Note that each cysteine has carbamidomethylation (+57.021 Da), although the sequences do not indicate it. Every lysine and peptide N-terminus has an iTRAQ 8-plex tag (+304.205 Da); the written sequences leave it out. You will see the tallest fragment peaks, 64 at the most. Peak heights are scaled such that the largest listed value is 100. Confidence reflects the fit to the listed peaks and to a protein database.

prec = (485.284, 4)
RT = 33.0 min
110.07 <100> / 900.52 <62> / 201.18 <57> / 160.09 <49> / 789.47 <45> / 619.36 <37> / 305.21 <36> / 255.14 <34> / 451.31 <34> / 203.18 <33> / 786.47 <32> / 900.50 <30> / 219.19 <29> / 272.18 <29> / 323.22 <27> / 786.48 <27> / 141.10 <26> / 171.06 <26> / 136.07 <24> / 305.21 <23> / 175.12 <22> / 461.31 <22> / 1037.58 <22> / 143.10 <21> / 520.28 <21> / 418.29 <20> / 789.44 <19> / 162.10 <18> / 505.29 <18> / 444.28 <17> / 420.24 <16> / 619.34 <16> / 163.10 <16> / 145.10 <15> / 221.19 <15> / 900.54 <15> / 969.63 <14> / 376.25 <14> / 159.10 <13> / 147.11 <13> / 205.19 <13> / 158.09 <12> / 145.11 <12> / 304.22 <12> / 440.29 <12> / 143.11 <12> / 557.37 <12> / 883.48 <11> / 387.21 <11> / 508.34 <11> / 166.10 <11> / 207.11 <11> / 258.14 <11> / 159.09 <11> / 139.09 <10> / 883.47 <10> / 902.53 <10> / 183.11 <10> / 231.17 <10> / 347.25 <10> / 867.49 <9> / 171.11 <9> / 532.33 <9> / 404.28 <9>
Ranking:
- RLPNNHIGISFIPR, 0.90
Modified residues: only the fixed ones; Calculated monoisotopic mass: 1937.1266 Da; Intensity explained: 26%; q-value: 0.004; From protein: Filamin-B (Flnb, Q80X90); Organism: Mus musculus
Assigned peaks: 110.07 is immonium H | 158.09 is y1-17 | 175.12 is y1 | 255.14 is y2-17 | 272.18 is y2 | 305.21 is cleaved tag | 461.31 is b1 | 532.33 is y4 | 557.37 is b2-17 | 619.36 is y5 | 789.47 is y7 | 902.53 is y8

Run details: Taxon: Mus musculus. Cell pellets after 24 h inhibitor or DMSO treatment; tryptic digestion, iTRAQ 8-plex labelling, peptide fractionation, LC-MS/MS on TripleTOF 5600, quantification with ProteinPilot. Sample conditions: material: cultured fibroblast cells; time: 24 h treatment; medium: DMEM with 10% fetal bovine serum; mixed in run: normal NIH-3T3 and Ras-transformed NIH-3T3 cells treated with vehicle (DMSO), geldanamycin, PU-H71 or pochoxime A. The proteins had been digested by trypsin. Instrument of acquisition: TripleTOF 5600.